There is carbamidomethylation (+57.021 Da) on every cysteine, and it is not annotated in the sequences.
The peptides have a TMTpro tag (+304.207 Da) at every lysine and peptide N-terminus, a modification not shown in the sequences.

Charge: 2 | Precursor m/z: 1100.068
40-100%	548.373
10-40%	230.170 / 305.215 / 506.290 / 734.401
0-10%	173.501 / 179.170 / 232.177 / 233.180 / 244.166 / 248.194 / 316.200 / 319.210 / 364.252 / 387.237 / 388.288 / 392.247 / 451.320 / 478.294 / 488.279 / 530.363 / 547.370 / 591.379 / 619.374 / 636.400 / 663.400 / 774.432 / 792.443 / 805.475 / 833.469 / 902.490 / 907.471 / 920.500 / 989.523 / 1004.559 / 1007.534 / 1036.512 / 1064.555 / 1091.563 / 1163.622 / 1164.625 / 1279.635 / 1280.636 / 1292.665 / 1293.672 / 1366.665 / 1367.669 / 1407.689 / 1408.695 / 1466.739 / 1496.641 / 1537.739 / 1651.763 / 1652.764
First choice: SNIDVSSGVEDEDPK
Certainty: 99%
Also possible: n/a
PTMs: only the fixed ones; Formula: C80[13C]14H153N19[15N]4O36; Explained intensity: 81%; Cleavages seen: 14 of 14; Observed mass: 2198.121 Da; Order not fixed by the main ion series: none
Fragment matches: 451.32 [y1]; 548.37 [y2]; 663.40 [y3]; 792.44 [y4]; 907.47 [y5]; 1036.51 [y6]; 1279.64 [y9]; 1366.67 [y10]; 392.25 [b1]; 506.29 [b2]; 619.37 [b3]; 734.40 [b4]; 833.47 [b5]; 920.50 [b6]; 1007.53 [b7]; 1064.56 [b8]; 1163.62 [b9]; 1292.67 [b10]; 1407.69 [b11]; 1651.76 [b13]; 530.36 [y2-H2O]; 774.43 [y4-H2O]; 488.28 [b2-H2O]; 902.49 [b6-H2O]; 989.52 [b7-H2O]; 364.25 [a1]; 478.29 [a2]; 591.38 [a3]; 805.48 [a5]; 1091.56 [precursor-NH3++]; 305.22 [intact tag]; 1280.64 [y9 isotope]; 1293.67 [b10 isotope]

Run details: The biological material was derived from Rattus norvegicus. Sample details: material: whole brain. The sample was digested using trypsin. How were the spectra acquired? On Orbitrap Fusion, using HCD.